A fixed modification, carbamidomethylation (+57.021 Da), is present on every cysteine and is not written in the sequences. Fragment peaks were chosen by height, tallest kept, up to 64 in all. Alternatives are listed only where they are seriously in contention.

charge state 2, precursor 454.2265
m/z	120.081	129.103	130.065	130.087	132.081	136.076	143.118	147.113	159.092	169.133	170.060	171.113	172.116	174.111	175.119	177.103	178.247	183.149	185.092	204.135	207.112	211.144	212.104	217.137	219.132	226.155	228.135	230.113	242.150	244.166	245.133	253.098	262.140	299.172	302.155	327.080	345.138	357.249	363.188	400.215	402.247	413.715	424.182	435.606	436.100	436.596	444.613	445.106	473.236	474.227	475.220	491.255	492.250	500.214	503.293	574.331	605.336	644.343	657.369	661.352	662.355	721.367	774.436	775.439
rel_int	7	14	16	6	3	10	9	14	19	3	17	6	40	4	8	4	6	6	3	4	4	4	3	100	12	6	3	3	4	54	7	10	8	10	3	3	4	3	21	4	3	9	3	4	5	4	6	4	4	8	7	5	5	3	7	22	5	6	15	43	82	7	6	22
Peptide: WM[+15.9949]ATLNR
Probability correct: 0.90
Chemical formula: C39H62N12O11S
Precursor mass error: +0.3 ppm
Measured neutral mass: 906.438 Da
Order taken from the database: L5-N6
What each peak is: {"175.119": "y1", "402.247": "y3", "503.293": "y4", "574.331": "y5", "721.367": "y6", "657.369": "y6-CH4SO", "159.092": "immonium W"}
Likely interfering peptide: MIGLQTDK, 2+, precursor 453.24. Ions: y1 147.113, b2 245.133, y2 262.140, b3 302.155, y3 363.188, b6 644.343, y6 661.352, y7 774.436

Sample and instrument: The analysed material came from Moorella thermoacetica ATCC 39073. Proteomics of the Moorella thermoacetica-CdS photosynthetic biohybrid system, aiming to clarify electron transport, CO2 fixation and energy production. Proteins were digested with trypsin. The mass spectrometer used was Orbitrap Fusion Lumos, with HCD as the fragmentation method.